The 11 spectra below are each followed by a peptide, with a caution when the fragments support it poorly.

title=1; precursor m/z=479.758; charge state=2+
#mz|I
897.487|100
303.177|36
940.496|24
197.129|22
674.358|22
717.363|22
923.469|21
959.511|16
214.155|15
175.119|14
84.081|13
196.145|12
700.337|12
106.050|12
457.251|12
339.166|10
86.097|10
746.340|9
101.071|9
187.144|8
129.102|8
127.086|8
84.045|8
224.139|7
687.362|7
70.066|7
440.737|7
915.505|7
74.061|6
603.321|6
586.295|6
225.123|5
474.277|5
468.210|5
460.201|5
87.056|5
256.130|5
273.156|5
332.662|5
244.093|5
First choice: QLNEK[Carbamyl]GAR (strong)
Formula: C38H67N15O14
Share of listed intensity explained: 36%
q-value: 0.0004
Precursor neutral mass: 957.501 Da
Residues whose order the peaks leave open: Q1-L2, G6-A7
Matched peaks: 303.18 y(3); 717.36 y(6); 214.16 a(2); 175.12 y(1); 700.34 y(6)-NH3; 457.25 y(4)-NH3; 339.17 b(3)-NH3; 86.10 immonium L/I; 101.07 a(1); 84.05 immonium E-H2O; 224.14 b(2)-H2O; 603.32 y(5); 586.30 y(5)-NH3; 225.12 b(2)-NH3; 474.28 y(4); 468.21 b(4)-NH3; 87.06 immonium N

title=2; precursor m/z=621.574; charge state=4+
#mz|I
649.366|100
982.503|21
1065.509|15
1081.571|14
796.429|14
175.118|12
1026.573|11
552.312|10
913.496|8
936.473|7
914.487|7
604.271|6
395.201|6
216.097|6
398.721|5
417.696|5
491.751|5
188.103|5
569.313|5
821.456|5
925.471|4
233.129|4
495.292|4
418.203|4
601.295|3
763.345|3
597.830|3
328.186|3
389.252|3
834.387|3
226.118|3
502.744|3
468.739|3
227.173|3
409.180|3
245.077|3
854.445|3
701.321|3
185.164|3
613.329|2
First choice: DGHGK[Carbamyl]PQALGADVLVGADGIHSAVR (moderate); else [Carbamyl]-DGHGKPQALGADVLVGADGIHSAVR (very weak)
Positional isomers that this scan does not fully resolve.
Precursor neutral mass: 2482.267 Da
Matched peaks under the best match: 982.50 y(10); 1081.57 y(11); 175.12 y(1); 395.20 internal GIHS; 417.70 b(8)^2; 491.75 y(10)^2; 569.31 y(5); 925.47 y(9); 601.30 b(19)^3; 763.35 b(7); 597.83 y(12)^2; 328.19 internal DVL; 834.39 b(8); 226.12 internal PQ; 502.74 b(10)^2; 409.18 b(8)-NH3^2; 854.45 y(8)

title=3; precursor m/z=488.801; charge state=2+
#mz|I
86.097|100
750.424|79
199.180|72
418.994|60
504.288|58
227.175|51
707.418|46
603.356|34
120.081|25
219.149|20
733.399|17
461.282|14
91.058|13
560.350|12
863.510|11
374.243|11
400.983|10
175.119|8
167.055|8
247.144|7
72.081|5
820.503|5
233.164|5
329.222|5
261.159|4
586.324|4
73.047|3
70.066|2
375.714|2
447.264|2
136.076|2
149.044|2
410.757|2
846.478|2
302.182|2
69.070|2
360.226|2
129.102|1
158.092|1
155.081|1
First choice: ILFVGTK[Carbamyl]R (strong)
Formula: C45H77N13O11
Share of listed intensity explained: 73%
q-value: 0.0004
Precursor neutral mass: 975.587 Da
Residues whose order the peaks leave open: T6-K7
Matched peaks: 86.10 immonium L/I; 750.42 y(6); 199.18 a(2); 504.29 y(4); 227.18 b(2); 603.36 y(5); 120.08 immonium F; 219.15 internal FV-CO; 733.40 y(6)-NH3; 863.51 y(7); 374.24 b(3); 175.12 y(1); 247.14 internal FV; 72.08 immonium V; 233.16 internal LF-CO; 261.16 internal LF; 586.32 y(5)-NH3; 375.71 y(6)^2; 447.26 y(3); 846.48 y(7)-NH3; 302.18 y(5)^2; 360.23 internal LFV; 158.09 y(1)-NH3

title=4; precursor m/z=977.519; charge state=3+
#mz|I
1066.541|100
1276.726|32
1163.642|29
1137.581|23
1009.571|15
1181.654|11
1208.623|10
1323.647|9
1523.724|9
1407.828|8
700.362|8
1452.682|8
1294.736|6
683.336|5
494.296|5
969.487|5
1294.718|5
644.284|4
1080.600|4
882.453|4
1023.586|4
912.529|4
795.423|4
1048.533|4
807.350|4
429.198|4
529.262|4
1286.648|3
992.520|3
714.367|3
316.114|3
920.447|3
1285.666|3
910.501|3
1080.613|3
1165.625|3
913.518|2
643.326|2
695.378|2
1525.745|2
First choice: LAESQK[Carbamyl]PLVATLLAEDAAPSSTAEAYLK (strong)
Formula: C129H212N32O45
Share of listed intensity explained: 86%
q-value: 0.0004
Precursor neutral mass: 2929.535 Da
Residues whose order the peaks leave open: L1-Q5, P7-L8, T22-E24, A25-K28
Matched peaks: 1066.54 y(10); 1276.73 b(12)-H2O; 1163.64 b(11)-H2O; 1137.58 y(11); 1009.57 b(9); 1181.65 b(11); 1208.62 y(12); 1323.65 y(13); 1523.72 y(15); 1407.83 b(13); 700.36 b(6); 1452.68 y(14); 1294.74 b(12); 683.34 b(6)-NH3; 494.30 y(4); 969.49 y(9); 1080.60 b(10); 882.45 y(8); 795.42 y(7); 1048.53 y(10)-H2O; 429.20 internal LAED; 529.26 b(5); 316.11 internal AED; 910.50 b(8)

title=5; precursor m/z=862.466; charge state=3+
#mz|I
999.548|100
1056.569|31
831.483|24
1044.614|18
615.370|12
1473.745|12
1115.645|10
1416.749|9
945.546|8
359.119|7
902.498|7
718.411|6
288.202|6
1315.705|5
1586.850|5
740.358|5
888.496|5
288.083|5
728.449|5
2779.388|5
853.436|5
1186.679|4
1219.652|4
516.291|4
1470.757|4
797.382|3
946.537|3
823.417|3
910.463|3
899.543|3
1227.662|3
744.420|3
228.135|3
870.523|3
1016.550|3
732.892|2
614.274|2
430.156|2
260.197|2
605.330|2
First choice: KLAEYLIGGVAAD[Carbamidomethyl]DLPASEGANILK (moderate); else KLAEYLIGGVAADD[Carbamidomethyl]LPASEGANILK (very weak)
Positional isomers that this scan does not fully resolve.
Precursor neutral mass: 2584.376 Da
Matched peaks under the best match: 999.55 y(10); 831.48 b(7); 1044.61 b(10); 1473.75 b(14); 1115.65 b(11); 945.55 b(9); 359.12 internal AD[Carbamidomethyl]D; 902.50 y(9); 718.41 b(6); 1586.85 b(15); 288.08 internal D[Carbamidomethyl]D; 1186.68 b(12); 1470.76 y(14); 1227.66 y(12); 744.42 y(7); 228.14 internal NI; 870.52 b(8)-H2O; 430.16 internal AAD[Carbamidomethyl]D; 260.20 y(2); 605.33 b(5)

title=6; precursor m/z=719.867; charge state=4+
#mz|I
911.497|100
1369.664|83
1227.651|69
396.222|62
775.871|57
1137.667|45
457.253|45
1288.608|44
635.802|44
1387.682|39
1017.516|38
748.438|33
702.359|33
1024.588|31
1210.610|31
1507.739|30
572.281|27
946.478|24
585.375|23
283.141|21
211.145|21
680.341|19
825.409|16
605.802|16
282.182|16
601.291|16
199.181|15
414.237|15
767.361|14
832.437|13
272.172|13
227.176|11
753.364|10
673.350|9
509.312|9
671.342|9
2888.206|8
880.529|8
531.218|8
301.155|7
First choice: HAVLHNQK[Carbamyl]DDSVYVPLANLFDGQPR (very weak)
Precursor neutral mass: 2875.439 Da
Matched peaks: 1369.66 b(12)-H2O; 1227.65 y(11); 396.22 internal PLAN; 775.87 b(13)^2; 457.25 y(4); 1288.61 b(11); 635.80 b(11)-H2O^2; 1387.68 b(12); 1017.52 y(9); 1210.61 b(21)^2; 572.28 y(5); 946.48 y(8); 283.14 internal GQP; 211.15 internal PL; 825.41 b(14)^2; 282.18 internal PLA; 601.29 b(10)^2; 767.36 b(13)-NH3^2; 832.44 y(7); 272.17 y(2); 509.31 internal PLANL

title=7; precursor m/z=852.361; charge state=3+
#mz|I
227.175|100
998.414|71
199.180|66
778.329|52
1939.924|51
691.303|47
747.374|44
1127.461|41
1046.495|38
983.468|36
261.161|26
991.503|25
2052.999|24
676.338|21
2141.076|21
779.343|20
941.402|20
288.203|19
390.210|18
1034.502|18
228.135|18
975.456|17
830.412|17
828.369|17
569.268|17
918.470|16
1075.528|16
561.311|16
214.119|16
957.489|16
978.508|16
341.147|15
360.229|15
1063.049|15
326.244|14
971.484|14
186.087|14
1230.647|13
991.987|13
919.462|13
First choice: TPQDIDSAFAFSM[Oxidation]EGYSGSQEDR selected as M+1 (strong)
Formula: C107H156N28O43S
Share of listed intensity explained: 30%
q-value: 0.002
Precursor neutral mass: 2554.061 Da (M+1 peak)
Residues whose order the peaks leave open: T1-A8, F11-M13, G18-R23
Matched peaks: 998.41 y(9); 778.33 y(7); 691.30 y(6); 1127.46 y(10); 1046.50 b(10); 941.40 y(8); 975.46 b(9); 828.37 b(8); 341.15 internal PQD

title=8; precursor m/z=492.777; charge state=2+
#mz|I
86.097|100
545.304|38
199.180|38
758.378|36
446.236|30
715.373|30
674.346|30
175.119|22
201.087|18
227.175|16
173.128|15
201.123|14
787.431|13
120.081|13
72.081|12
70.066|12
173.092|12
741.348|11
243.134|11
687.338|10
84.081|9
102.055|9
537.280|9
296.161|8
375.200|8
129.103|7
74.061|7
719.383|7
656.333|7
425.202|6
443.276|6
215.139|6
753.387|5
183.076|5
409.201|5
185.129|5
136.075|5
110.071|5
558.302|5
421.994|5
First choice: LLAEDK[Carbamyl]PR (strong)
Formula: C42H73N13O14
Share of listed intensity explained: 50%
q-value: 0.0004
Precursor neutral mass: 983.539 Da
Residues whose order the peaks leave open: K6-P7
Matched peaks: 86.10 immonium L/I; 199.18 a(2); 758.38 y(6); 175.12 y(1); 201.09 internal AE; 227.18 b(2); 70.07 immonium P; 173.09 internal AE-CO; 741.35 y(6)-NH3; 687.34 y(5); 102.06 immonium E; 443.28 y(3); 183.08 internal AE-H2O; 185.13 internal LA; 558.30 y(4)

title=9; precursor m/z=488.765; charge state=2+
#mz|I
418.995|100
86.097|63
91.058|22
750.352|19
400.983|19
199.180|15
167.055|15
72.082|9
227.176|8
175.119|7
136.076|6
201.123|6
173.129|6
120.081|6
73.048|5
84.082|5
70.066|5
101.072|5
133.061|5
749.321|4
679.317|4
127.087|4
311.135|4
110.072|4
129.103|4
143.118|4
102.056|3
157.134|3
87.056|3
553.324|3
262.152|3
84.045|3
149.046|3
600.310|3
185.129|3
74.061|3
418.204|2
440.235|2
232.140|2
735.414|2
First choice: ILANFAD[Carbamidomethyl]R (weak)
Precursor neutral mass: 975.515 Da
Matched peaks: 86.10 immonium L/I; 750.35 y(6); 199.18 a(2); 227.18 b(2); 175.12 y(1); 120.08 immonium F; 679.32 y(5); 87.06 immonium N; 418.20 y(3)

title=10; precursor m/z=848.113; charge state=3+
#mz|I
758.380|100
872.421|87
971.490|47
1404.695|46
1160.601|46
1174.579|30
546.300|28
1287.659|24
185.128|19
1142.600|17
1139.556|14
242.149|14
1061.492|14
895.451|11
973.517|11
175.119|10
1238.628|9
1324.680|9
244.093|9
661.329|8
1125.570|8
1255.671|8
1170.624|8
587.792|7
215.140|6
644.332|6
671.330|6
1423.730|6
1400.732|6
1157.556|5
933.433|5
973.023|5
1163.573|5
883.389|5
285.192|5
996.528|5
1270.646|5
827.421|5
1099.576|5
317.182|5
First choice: LQTAEQFENILLK[Carbamyl]VNPDGSQVR (strong)
Formula: C110H180N32O37
Share of listed intensity explained: 65%
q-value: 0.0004
Precursor neutral mass: 2541.317 Da
Residues whose order the peaks leave open: L1-Q2, T3-Q6, F7-N9, G18-V21
Matched peaks: 758.38 y(7); 872.42 y(8); 971.49 y(9); 1174.58 b(10); 546.30 y(5); 1287.66 b(11); 1142.60 y(10); 242.15 b(2); 1061.49 b(9); 175.12 y(1); 244.09 internal EN; 661.33 y(6); 1125.57 y(10)-NH3; 1255.67 y(11); 671.33 b(6); 1400.73 b(12); 1157.56 b(10)-NH3; 285.19 internal LK[Carbamyl]; 1270.65 b(11)-NH3

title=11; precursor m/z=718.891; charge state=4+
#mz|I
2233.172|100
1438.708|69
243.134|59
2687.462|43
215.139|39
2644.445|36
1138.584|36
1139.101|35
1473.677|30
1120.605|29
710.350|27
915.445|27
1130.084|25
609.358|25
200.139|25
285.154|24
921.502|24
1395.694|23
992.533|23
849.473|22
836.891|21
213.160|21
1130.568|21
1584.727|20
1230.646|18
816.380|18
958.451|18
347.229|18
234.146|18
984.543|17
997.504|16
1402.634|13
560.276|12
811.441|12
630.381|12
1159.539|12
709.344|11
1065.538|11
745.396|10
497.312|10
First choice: GQVLAKPGTIK[Carbamyl]PHTKFEC[Carbamidomethyl]EVYVLSK (very weak); else GQVLAKPGTIKPHTK[Carbamyl]FEC[Carbamidomethyl]EVYVLSK (very weak); else GQVLAK[Carbamyl]PGTIKPHTKFEC[Carbamidomethyl]EVYVLSK (very weak)
Positional isomers that this scan does not fully resolve.
Precursor neutral mass: 2871.535 Da
Matched peaks under the best match: 2687.46 y(23); 215.14 y(4)-NH3^2; 1138.58 y(19)^2; 1130.08 y(19)-NH3^2; 609.36 y(5); 285.15 b(3); 347.23 y(3); 234.15 y(2); 997.50 y(8)

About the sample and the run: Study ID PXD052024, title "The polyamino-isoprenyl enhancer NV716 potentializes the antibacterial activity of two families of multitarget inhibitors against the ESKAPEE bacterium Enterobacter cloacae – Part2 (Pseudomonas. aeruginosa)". Organism of origin: Pseudomonas aeruginosa BWHPSA046. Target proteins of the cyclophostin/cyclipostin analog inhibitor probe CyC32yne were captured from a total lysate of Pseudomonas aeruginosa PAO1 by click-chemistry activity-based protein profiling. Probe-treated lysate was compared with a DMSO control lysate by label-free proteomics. Lysate (1 mg/mL) incubated with CyC32yne 200 µM or DMSO overnight; click reaction with desthiobiotin-PEG3-azide; acetone precipitation; streptavidin enrichment; in-gel trypsin digestion; nanoLC-MS/MS on Q Exactive Plus (HCD). Digest: trypsin. What were the spectra measured on? Q Exactive Plus. Multiply charged fragments may be listed at their singly charged m/z, since the data were charge-deconvoluted.